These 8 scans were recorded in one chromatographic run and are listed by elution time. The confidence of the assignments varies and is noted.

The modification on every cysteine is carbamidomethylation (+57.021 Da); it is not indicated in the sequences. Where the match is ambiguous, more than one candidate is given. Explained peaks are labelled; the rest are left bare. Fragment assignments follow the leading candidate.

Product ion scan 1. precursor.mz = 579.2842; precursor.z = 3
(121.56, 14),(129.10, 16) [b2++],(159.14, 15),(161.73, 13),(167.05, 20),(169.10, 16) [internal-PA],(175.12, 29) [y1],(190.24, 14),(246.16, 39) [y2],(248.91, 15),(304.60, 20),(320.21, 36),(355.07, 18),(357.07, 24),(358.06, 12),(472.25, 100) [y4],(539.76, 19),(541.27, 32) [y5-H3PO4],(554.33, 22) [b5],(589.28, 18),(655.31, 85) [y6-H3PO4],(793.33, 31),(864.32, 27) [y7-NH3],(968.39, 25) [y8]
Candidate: KKEPAITSQNS(ph)PEAR [99%]
PTMs: phosphorylation on S11 | Elemental formula: C69H119N22O28P | Source protein: Transcription elongation factor A protein 1 (TCEA1, P23193) | Protein positions: 90-104

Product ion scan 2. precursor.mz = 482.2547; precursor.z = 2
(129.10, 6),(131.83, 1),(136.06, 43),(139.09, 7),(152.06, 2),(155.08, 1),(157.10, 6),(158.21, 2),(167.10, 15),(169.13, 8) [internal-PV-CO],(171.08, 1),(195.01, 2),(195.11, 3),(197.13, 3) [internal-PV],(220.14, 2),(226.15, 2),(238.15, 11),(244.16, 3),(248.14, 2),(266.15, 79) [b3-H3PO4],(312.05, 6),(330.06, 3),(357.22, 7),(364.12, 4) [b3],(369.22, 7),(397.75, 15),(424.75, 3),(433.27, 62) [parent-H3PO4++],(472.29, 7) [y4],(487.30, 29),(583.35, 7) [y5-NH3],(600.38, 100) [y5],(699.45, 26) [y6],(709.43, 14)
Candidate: S(ph)PVKTVPR [85%]
PTMs: phosphorylation on S1 | Elemental formula: C39H71N12O14P | Source protein: Protein TASOR 2 (TASOR2, Q5VWN6) | Protein positions: 444-451

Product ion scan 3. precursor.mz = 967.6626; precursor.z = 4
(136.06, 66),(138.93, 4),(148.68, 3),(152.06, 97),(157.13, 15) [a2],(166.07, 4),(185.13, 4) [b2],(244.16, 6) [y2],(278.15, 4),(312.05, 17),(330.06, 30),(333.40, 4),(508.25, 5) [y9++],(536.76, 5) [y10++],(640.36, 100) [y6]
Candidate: ALQADS(ph)PHSSSGMSEVHSPGEHSGQSQGPPT(ph)PPTTPK [15%]; or ALQADSPHSSSGMSEVHS(ph)PGEHSGQSQGPPT(ph)PPTTPK [15%]
The site of the modification is ambiguous.

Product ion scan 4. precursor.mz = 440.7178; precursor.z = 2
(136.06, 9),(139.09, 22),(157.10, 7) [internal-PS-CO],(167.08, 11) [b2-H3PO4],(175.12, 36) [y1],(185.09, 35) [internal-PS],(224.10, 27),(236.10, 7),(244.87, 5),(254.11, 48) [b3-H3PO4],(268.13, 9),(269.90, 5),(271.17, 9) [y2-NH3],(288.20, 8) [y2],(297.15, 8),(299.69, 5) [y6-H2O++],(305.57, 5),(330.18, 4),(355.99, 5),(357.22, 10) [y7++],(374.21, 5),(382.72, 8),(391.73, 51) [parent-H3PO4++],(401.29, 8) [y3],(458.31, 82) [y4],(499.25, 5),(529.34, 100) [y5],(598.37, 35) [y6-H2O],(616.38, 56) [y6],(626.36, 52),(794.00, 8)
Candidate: S(ph)PSAGILR [98%]
PTMs: phosphorylation on S1 | Elemental formula: C34H62N11O14P | Source protein: Cell division cycle-associated protein 3 (CDCA3, Q99618) | Protein positions: 29-36

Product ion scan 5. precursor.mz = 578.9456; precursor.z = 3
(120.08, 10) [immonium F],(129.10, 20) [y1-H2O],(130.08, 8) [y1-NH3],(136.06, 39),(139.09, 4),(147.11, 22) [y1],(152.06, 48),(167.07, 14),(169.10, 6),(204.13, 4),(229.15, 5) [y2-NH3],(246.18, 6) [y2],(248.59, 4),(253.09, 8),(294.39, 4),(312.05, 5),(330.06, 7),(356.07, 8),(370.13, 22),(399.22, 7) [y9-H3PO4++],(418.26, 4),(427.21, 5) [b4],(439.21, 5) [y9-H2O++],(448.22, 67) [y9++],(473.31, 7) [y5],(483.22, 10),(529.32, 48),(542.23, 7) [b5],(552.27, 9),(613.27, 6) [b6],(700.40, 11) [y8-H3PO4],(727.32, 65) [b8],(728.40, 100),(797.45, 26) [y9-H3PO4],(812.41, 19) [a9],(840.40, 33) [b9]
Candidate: AFAHDAGGLPS(ph)GTGGLVK [75%]; or AFAHDAGGLPSGT(ph)GGLVK [25%]
The site of the modification is ambiguous.
Source protein: Rapamycin-insensitive companion of mTOR (RICTOR, Q6R327) | Protein positions: 1460-1477

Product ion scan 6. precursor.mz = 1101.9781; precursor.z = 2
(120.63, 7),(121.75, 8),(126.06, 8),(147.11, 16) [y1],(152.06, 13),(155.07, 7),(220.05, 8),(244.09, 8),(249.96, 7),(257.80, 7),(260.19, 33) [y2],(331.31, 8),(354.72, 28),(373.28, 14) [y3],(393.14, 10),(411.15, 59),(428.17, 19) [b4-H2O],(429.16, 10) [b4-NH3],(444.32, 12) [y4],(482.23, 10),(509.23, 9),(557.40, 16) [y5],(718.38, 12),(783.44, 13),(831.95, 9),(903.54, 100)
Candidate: QSETVDQNSDS(ph)DEMLAILK [45%]; or QSETVDQNS(ph)DSDEMLAILK [40%]
The site of the modification is ambiguous.
Source protein: Transcriptional regulator ATRX (ATRX, P46100) | Protein positions: 721-739

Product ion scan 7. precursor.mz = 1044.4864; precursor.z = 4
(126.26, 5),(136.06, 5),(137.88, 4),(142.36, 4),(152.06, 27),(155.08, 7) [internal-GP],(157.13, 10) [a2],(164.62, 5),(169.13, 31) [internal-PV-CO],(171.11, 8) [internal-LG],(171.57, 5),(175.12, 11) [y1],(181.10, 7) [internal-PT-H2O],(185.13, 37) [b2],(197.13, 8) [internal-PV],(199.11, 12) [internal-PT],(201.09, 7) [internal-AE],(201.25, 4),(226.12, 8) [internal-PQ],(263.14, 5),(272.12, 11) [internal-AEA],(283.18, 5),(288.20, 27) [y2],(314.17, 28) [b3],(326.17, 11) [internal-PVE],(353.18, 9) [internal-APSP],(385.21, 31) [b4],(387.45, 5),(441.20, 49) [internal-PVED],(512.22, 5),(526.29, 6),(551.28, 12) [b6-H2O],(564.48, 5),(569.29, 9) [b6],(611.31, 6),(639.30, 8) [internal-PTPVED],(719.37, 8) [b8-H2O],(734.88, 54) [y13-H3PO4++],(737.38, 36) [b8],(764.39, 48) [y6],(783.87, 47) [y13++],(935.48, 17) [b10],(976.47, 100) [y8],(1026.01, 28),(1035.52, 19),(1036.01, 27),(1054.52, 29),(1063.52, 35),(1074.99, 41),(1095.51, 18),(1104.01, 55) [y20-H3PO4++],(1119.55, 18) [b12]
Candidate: LAEAPSPAPTPSPTPVEDLGPQTSTS(ph)PGRLS(ph)PDFAEELR [30%]; or LAEAPSPAPTPSPT(ph)PVEDLGPQTSTSPGRLS(ph)PDFAEELR [20%]; or LAEAPSPAPTPSPTPVEDLGPQTS(ph)TSPGRLS(ph)PDFAEELR [15%]; or LAEAPSPAPTPSPTPVEDLGPQT(ph)STSPGRLS(ph)PDFAEELR [10%]
The site of the modification is ambiguous.

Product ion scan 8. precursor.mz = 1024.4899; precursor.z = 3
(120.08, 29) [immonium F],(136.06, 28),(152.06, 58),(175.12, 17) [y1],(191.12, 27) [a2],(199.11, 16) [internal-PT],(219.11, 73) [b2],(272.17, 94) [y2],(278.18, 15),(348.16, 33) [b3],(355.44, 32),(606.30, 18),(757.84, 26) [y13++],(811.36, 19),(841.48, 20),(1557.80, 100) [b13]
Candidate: FAELPEFRPEEVLPS(ph)PTLQSLATS(ph)PR [40%]; or FAELPEFRPEEVLPSPT(ph)LQSLATS(ph)PR [10%]; or FAELPEFRPEEVLPSPTLQS(ph)LATS(ph)PR [5%]
The site of the modification is ambiguous.

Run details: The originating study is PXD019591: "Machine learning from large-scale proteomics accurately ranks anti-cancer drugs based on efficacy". The sample comes from Homo sapiens. The digesting enzyme was trypsin. Acquisition instrument: Q Exactive Plus.